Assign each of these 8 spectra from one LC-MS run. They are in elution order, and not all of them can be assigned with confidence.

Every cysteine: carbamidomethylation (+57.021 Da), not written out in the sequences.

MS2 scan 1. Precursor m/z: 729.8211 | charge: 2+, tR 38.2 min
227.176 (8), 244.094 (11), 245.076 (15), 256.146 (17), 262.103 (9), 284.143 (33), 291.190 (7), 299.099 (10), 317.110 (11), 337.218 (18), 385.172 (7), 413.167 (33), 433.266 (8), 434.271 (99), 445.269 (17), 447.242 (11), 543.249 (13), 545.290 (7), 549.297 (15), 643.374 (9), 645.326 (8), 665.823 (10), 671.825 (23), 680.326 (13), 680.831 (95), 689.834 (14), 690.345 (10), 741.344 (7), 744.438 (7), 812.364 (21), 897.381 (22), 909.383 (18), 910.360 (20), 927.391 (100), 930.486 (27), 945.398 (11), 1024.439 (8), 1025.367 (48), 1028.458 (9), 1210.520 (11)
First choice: R[Label:13C(6)]QSS[Phospho]SYDDPWK[Label:2H(4)] [possible]; or R[Label:13C(6)]QS[Phospho]SSYDDPWK[Label:2H(4)] [unlikely]; or R[Label:13C(6)]QSSS[Phospho]YDDPWK[Label:2H(4)] [unlikely]
The peaks do not settle the modification site.
Measured neutral mass: 1457.628 Da
Peak annotations (best match): 337.218 -> y2, 434.271 -> y3, 549.297 -> y4, 291.190 -> b2, 1025.367 -> b8, 447.242 -> b4-H3PO4, 812.364 -> b7-H3PO4, 927.391 -> b8-H3PO4, 1024.439 -> b9-H3PO4, 1210.520 -> b10-H3PO4, 680.831 -> parent-H3PO4^2

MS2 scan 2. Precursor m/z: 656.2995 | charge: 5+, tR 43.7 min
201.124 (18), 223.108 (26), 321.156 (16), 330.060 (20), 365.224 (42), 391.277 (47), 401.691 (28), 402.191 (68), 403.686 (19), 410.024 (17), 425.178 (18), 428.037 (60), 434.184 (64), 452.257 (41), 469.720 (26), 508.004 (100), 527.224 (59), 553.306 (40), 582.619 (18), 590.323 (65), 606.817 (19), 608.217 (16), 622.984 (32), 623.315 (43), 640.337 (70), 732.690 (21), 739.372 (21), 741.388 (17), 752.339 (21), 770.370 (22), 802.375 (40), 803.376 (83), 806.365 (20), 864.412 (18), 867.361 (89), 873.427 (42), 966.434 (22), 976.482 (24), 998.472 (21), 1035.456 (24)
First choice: SGSSHAPQDVSLSYPQHHVGNSS[Phospho]PTSTSPSR[Label:13C(6)] [possible]; or SGSSHAPQDVSLSYPQHHVGNS[Phospho]SPTSTSPSR[Label:13C(6)] [unlikely]; or SGSSHAPQDVSLS[Phospho]YPQHHVGNSSPTSTSPSR[Label:13C(6)] [unlikely]; or SGSSHAPQDVS[Phospho]LSYPQHHVGNSSPTSTSPSR[Label:13C(6)] [unlikely]
The peaks do not settle the modification site.
Measured neutral mass: 3276.461 Da
Peak annotations (best match): 365.224 -> y3, 452.257 -> y4, 553.306 -> y5, 640.337 -> y6, 741.388 -> y7, 527.224 -> b6, 752.339 -> b8, 867.361 -> b9, 434.184 -> b9^2, 966.434 -> b10, 623.315 -> y6-NH3, 425.178 -> b9-H2O^2, 1035.456 -> b11-H2O

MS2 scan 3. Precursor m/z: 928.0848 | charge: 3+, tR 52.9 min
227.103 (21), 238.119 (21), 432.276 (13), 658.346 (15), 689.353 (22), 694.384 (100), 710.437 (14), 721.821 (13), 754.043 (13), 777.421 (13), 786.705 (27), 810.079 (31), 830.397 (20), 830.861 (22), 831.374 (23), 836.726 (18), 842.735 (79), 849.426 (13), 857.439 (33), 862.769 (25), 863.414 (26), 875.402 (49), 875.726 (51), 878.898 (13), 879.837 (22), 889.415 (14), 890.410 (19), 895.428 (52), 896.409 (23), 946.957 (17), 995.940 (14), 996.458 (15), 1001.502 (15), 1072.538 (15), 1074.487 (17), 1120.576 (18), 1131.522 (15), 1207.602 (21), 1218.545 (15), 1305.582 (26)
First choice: SAPAS[Phospho]PNHAGVLSAHSSGAQT[Phospho]PESLSR[Label:13C(6)] [possible]; or SAPASPNHAGVLS[Phospho]AHSSGAQT[Phospho]PESLSR[Label:13C(6)] [unlikely]; or S[Phospho]APASPNHAGVLSAHSSGAQT[Phospho]PESLSR[Label:13C(6)] [unlikely]
The peaks do not settle the modification site.
Measured neutral mass: 2781.233 Da
Peak annotations (best match): 694.384 -> y6, 875.402 -> y7, 1074.487 -> y9, 1131.522 -> y10, 1218.545 -> y11, 1305.582 -> y12, 721.821 -> y13^2, 890.410 -> b19^2, 777.421 -> y7-H3PO4, 1120.576 -> y11-H3PO4, 1207.602 -> y12-H3PO4, 238.119 -> b3-H2O, 995.940 -> b21-H3PO4^2, 895.428 -> parent-H3PO4^3

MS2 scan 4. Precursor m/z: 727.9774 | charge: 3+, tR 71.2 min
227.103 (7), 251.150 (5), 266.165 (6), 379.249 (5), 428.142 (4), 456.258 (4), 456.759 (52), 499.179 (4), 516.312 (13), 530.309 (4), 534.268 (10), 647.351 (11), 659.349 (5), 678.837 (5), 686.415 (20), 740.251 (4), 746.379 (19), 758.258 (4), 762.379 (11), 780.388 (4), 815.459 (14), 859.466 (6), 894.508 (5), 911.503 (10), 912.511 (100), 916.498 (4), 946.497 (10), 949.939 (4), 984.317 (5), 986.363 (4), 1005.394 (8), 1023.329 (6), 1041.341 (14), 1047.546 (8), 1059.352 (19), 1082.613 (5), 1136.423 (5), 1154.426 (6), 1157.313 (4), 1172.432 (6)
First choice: GEGGS[Phospho]EDGSEDGLPEGIHLDK[Label:2H(4)] [possible]; or GEGGSEDGS[Phospho]EDGLPEGIHLDK[Label:2H(4)] [possible]
The peaks do not settle the modification site.
Measured neutral mass: 2180.910 Da
Peak annotations (best match): 266.165 -> y2, 379.249 -> y3, 516.312 -> y4, 686.415 -> y6, 815.459 -> y7, 912.511 -> y8, 456.759 -> y8^2, 1082.613 -> y10, 894.508 -> y8-H2O, 499.179 -> b6-H3PO4, 758.258 -> b9-H3PO4, 1059.352 -> b12-H3PO4, 1172.432 -> b13-H3PO4, 227.103 -> internal PE, 251.150 -> internal IH, 534.268 -> internal PEGIH, 647.351 -> internal PEGIHL

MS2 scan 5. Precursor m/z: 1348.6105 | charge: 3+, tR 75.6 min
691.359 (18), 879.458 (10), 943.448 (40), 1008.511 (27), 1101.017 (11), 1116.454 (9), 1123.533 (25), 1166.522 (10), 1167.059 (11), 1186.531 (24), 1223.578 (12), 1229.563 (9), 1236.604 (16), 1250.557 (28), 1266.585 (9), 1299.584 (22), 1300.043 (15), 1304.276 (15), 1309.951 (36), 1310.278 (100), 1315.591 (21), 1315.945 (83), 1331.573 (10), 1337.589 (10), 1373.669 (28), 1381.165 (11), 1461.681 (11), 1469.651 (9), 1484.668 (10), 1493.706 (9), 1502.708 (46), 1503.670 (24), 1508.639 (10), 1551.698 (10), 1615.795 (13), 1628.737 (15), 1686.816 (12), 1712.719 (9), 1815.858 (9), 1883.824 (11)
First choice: K[Label:2H(4)]ELNSNHDGADETS[Phospho]EK[Label:2H(4)]EQQEAIEHIDEVQNEIDR[Label:13C(6)] [possible]; or K[Label:2H(4)]ELNSNHDGADET[Phospho]SEK[Label:2H(4)]EQQEAIEHIDEVQNEIDR[Label:13C(6)] [unlikely]; or K[Label:2H(4)]ELNS[Phospho]NHDGADETSEK[Label:2H(4)]EQQEAIEHIDEVQNEIDR[Label:13C(6)] [unlikely]
The peaks do not settle the modification site.
Measured neutral mass: 4042.810 Da
Peak annotations (best match): 879.458 -> y7, 1008.511 -> y8, 1123.533 -> y9, 1236.604 -> y10, 1373.669 -> y11, 1502.708 -> y12, 1615.795 -> y13, 1686.816 -> y14, 1815.858 -> y15, 1101.017 -> y18^2, 1551.698 -> y26^2, 1381.165 -> y23-H3PO4^2, 1628.737 -> y28-H3PO4^2, 1484.668 -> b14-H3PO4, 1315.945 -> parent-H3PO4^3

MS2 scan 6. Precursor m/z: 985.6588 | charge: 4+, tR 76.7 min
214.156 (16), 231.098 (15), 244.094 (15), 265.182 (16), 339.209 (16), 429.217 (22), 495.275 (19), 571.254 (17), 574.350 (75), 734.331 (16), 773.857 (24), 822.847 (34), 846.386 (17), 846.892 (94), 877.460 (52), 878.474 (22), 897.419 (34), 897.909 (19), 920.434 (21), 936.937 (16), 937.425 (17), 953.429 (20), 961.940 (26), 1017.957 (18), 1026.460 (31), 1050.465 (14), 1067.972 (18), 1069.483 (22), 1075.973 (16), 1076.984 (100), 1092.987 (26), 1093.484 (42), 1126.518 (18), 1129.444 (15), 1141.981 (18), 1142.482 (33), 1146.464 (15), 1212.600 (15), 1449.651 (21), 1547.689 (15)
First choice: QIS[Phospho]YNYS[Phospho]DLDQSNVTEETPEGEEHHPVADTENK[Label:2H(4)] [unlikely]; or QIS[Phospho]YNYSDLDQS[Phospho]NVTEETPEGEEHHPVADTENK[Label:2H(4)] [unlikely]; or QIS[Phospho]Y[Phospho]NYSDLDQSNVTEETPEGEEHHPVADTENK[Label:2H(4)] [unlikely]; or QISY[Phospho]NYS[Phospho]DLDQSNVTEETPEGEEHHPVADTENK[Label:2H(4)] [unlikely]
The peaks do not settle the modification site.
Measured neutral mass: 3938.606 Da
Peak annotations (best match): 265.182 -> y2, 495.275 -> y4, 877.460 -> y8, 846.892 -> y15^2, 897.419 -> y16^2, 961.940 -> y17^2, 1026.460 -> y18^2, 1076.984 -> y19^2, 1126.518 -> y20^2, 1449.651 -> y13-NH3, 953.429 -> y17-NH3^2, 1017.957 -> y18-NH3^2, 1067.972 -> y19-H2O^2, 214.156 -> a2, 231.098 -> internal TE, 244.094 -> internal DQ

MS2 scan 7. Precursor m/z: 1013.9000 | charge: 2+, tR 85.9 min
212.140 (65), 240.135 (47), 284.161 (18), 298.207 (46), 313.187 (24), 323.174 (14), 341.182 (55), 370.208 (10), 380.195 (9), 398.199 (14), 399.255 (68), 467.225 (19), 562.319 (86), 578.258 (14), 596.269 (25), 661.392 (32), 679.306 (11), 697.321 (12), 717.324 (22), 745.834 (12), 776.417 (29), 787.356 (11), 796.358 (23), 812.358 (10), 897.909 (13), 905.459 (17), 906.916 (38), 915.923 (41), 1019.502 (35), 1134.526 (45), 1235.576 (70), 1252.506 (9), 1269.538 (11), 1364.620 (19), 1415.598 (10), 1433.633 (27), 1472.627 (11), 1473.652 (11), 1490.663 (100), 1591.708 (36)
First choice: GS[Phospho]LTGS[Phospho]ETDNEDVYTFK[Label:2H(4)] [confident]
Formula: C79H117[2H]4N19O39P2
Intensity explained: 66%
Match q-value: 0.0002
Measured neutral mass: 2025.785 Da
Peak annotations: 298.207 -> y2, 399.255 -> y3, 562.319 -> y4, 661.392 -> y5, 776.417 -> y6, 905.459 -> y7, 1019.502 -> y8, 1134.526 -> y9, 1235.576 -> y10, 1364.620 -> y11, 1433.633 -> y12-H3PO4, 717.324 -> y12-H3PO4^2, 1490.663 -> y13-H3PO4, 745.834 -> y13-H3PO4^2, 1591.708 -> y14-H3PO4, 796.358 -> y14-H3PO4^2, 240.135 -> b3-H3PO4, 341.182 -> b4-H3PO4

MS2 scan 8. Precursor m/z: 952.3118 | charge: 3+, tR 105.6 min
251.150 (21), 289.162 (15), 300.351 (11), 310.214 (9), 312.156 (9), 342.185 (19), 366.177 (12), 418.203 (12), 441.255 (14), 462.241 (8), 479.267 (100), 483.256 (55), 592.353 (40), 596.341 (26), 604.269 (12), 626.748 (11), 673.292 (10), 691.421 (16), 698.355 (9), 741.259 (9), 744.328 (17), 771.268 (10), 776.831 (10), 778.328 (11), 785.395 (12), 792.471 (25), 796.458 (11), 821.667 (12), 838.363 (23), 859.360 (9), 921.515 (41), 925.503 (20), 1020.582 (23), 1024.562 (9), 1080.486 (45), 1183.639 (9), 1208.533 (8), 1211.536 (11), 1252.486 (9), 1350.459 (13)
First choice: IHDLEDDLEMS[Phospho]S[Phospho]DAS[Phospho]DAS[Phospho]GEEGGR [probable]
Formula: C99H159N29O59P4S
Intensity explained: 26%
Measured neutral mass: 2853.914 Da
Peak annotations: 289.162 -> y3, 418.203 -> y4, 604.269 -> y6, 771.268 -> y7, 251.150 -> b2, 366.177 -> b3, 838.363 -> b7, 1080.486 -> b9, 1211.536 -> b10, 673.292 -> y7-H3PO4, 744.328 -> y8-H3PO4, 859.360 -> y9-H3PO4

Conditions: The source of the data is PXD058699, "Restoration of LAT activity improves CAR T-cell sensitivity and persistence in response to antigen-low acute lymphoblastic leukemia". Sample from Homo sapiens. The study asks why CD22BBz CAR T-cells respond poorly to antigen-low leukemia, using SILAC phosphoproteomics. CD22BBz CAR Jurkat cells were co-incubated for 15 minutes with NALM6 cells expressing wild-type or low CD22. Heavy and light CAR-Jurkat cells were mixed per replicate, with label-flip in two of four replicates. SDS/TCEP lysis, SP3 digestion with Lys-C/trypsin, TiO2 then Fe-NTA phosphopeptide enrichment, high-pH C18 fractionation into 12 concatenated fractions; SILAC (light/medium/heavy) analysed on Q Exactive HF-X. Digestion protease: trypsin. Instrument: Q Exactive HF-X; fragmentation: HCD.